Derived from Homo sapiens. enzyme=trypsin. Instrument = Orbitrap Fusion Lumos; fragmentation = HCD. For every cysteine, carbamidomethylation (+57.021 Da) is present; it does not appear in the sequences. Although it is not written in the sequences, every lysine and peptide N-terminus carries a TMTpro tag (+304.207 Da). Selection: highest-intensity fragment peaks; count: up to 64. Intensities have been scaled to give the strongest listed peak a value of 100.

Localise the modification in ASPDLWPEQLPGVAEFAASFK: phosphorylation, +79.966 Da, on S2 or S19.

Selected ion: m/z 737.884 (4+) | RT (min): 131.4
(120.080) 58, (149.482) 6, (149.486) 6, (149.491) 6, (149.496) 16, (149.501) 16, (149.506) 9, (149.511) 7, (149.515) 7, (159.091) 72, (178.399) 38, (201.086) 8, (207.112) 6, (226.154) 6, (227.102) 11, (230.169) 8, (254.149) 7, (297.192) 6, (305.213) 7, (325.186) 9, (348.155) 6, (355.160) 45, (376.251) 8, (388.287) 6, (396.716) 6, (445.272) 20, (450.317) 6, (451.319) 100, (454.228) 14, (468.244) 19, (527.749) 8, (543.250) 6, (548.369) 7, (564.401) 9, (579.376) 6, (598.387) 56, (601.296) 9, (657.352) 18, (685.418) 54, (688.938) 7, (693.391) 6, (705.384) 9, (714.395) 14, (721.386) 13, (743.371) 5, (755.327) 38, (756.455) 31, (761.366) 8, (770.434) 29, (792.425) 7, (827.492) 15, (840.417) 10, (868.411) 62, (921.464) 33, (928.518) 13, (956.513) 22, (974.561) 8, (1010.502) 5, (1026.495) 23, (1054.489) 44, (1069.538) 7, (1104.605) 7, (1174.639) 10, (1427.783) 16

It is on S2, making the peptide AS(+79.97)PDLWPEQLPGVAEFAASFK. The site that agrees with y3 at 685.418, b5 at 868.411 and b6 at 1054.489 is S2 and not S19.

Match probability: 99%
Annotation:
120.08 → immonium F
159.09 → immonium W
201.09 → internal AE
227.10 → internal PE
254.15 → internal PGV
305.21 → whole tag
325.19 → internal PGVA
348.16 → internal AEF
355.16 → internal PEQ
376.25 → b1
445.27 → b2-H3PO4
451.32 → y1
454.23 → internal PGVAE
468.24 → internal PEQL
543.25 → b2
598.39 → y2
601.30 → internal PGVAEF
657.35 → b4-H3PO4
685.42 → y3
705.38 → y11-H2O²⁺
714.40 → y11²⁺
755.33 → b4
756.46 → y4
770.43 → b5-H3PO4
827.49 → y5
840.42 → a5
868.41 → b5
956.51 → b6-H3PO4
974.56 → y6
1026.50 → a6
1054.49 → b6
1174.64 → y8
1427.78 → y11